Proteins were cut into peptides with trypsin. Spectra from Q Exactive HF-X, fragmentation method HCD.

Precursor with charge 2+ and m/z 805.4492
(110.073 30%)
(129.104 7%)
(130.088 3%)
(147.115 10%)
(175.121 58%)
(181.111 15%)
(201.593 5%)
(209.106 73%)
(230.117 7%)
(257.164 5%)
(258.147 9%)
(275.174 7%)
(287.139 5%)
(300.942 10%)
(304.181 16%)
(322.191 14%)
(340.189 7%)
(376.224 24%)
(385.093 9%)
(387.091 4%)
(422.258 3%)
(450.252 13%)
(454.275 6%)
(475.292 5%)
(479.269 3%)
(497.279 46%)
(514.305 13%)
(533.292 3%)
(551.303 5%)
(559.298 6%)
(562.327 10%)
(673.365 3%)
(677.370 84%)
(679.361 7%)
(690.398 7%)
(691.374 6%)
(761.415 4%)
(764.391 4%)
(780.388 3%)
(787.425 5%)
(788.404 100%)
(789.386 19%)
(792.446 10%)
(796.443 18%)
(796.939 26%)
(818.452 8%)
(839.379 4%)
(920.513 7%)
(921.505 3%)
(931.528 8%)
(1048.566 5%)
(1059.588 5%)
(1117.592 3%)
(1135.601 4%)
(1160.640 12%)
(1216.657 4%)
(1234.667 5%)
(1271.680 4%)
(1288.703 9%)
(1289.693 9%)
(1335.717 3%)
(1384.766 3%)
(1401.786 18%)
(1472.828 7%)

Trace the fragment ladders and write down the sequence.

With a charge of 2+, the precursor at m/z 805.4492 amounts to 1608.884 Da as a neutral molecule.

y series read C-terminus first; origin at water plus a proton (19.018):
y1 147.115: +128.097 = K
y2 275.174: +128.059 = Q
y3 376.224: +101.050 = T
y4 475.292: +99.068 = V
y5 562.327: +87.035 = S
y7 818.452: +256.125 = tentatively Q + Q
y8 931.528: +113.076 = L/I
y9 1059.588: +128.060 = Q
y10 1160.640: +101.052 = T
y11 1288.703: +128.063 = Q
y12 1401.786: +113.083 = L/I
y13 1472.828: +71.042 = A
Delta mass, final y ion to intact peptide (MH+): 137.06 = H

b series read N-terminus first; origin at a proton (1.007):
b2 209.106: +208.099 = perhaps A + H (order unknown)
b3 322.191: +113.085 = L/I
b4 450.252: +128.061 = Q
b5 551.303: +101.051 = T
b6 679.361: +128.058 = Q
b7 792.446: +113.085 = L/I
b8 920.513: +128.067 = Q
b9 1048.566: +128.053 = Q
b10 1135.601: +87.035 = S
b11 1234.667: +99.066 = V
b12 1335.717: +101.050 = T
Beyond the last b ion, up to the whole peptide (MH+, less water): 256.16 = perhaps K + Q (order unknown)

Matched peptide: HALQTQLQQSVTQK. Calculated mass: 1608.858 Da. These steps cannot tell L from I.

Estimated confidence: secure
Assigned peaks: 110.07 [imm. H], 129.10 [y1-H2O], 130.09 [y1-NH3], 147.12 [y1], 181.11 [a2], 209.11 [b2], 230.12 [internal QT], 257.16 [y2-H2O], 258.15 [y2-NH3], 275.17 [y2], 304.18 [b3-H2O], 322.19 [b3], 376.22 [y3], 422.26 [a4], 450.25 [b4], 475.29 [y4], 533.29 [b5-H2O], 551.30 [b5], 559.30 [b10-H2O²⁺], 562.33 [y5], 673.37 [y6-NH3], 679.36 [b6], 792.45 [b7], 796.44 [prec-H2O²⁺], 796.94 [prec-NH3²⁺], 818.45 [y7], 920.51 [b8], 931.53 [y8], 1048.57 [b9], 1059.59 [y9], 1117.59 [b10-H2O], 1135.60 [b10], 1160.64 [y10], 1216.66 [b11-H2O], 1234.67 [b11], 1271.68 [y11-NH3], 1288.70 [y11], 1335.72 [b12], 1384.77 [y12-NH3], 1401.79 [y12], 1472.83 [y13]